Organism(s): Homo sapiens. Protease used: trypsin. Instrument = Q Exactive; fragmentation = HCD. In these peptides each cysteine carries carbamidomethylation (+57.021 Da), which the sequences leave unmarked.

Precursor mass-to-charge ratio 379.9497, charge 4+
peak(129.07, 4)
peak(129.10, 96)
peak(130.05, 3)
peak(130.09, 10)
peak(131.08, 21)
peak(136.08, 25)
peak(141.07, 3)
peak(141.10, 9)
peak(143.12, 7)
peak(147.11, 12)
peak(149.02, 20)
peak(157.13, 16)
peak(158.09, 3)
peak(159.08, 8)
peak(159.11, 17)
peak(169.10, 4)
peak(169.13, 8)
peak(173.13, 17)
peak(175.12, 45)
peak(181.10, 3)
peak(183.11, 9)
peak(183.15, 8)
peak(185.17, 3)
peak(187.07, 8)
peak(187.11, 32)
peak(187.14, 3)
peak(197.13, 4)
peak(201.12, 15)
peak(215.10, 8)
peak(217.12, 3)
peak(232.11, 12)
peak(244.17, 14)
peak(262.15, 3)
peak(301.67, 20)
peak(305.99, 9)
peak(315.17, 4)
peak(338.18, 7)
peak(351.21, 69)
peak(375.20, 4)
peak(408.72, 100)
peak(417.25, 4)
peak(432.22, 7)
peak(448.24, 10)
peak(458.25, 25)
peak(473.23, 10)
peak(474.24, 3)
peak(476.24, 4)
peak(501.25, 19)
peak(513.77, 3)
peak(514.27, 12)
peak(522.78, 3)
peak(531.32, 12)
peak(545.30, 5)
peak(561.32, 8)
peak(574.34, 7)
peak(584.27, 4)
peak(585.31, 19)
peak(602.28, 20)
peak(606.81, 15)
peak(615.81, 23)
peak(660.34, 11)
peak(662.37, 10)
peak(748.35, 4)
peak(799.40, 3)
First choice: SAKGEEVDVARAER (very strong)
Calculated mass: 1515.7641 Da | Precursor mass error: +3.7 ppm | Bond coverage: 9 of 13 | Protein match: N(G),N(G)-dimethylarginine dimethylaminohydrolase 1 (DDAH1, O94760) | Species: Homo sapiens | Measured neutral mass: 1515.770 Da | Order not fixed by the main ion series: S1-A2, G4-E5, A10-R11, A12-E13
Annotated peaks:
y1 +R: 175.12
y3 +AE: 375.20
y5^2 +AR: 301.67
y6^2 +V: 351.21
y7^2 +D: 408.72
y8^2 +V: 458.25
y9^2 +E: 522.78
y11^2 +GE: 615.81
b2 +SA: 159.08
b5 +KGE: 473.23
b6 +E: 602.28
y1-17: 158.09
y4-17: 514.27
y5-17: 585.31
y7-17: 799.40
y9-18^2: 513.77
y11-18^2: 606.81
b2-18: 141.07
b6-18: 584.27
a2: 131.08
internal GE: 187.07
internal VD-28: 187.11
internal VD: 215.10
internal KGE: 315.17